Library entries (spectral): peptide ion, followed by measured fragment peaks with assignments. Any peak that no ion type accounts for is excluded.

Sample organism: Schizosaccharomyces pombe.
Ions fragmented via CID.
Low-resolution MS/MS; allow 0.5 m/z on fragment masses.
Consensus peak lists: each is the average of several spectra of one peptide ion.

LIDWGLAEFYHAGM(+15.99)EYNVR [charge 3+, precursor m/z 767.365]
1094.10 = 5 y18(2+)
1045.60 = 2 b9
1037.40 = 100 y17(2+)
980.20 = 32 y16(2+)
955.30 = 4 y8
937.40 = 2 y8-H2O
887.00 = 46 y15(2+)
884.30 = 4 y7
858.60 = 18 y14(2+)
801.80 = 22 y13(2+) or b14-H2O(2+)
702.00 = 10 y11(2+)
698.20 = 3 b6
628.50 = 5 y10(2+)
585.30 = 4 b5
546.80 = 6 y9(2+)
342.20 = 4 b3
Probability: 99%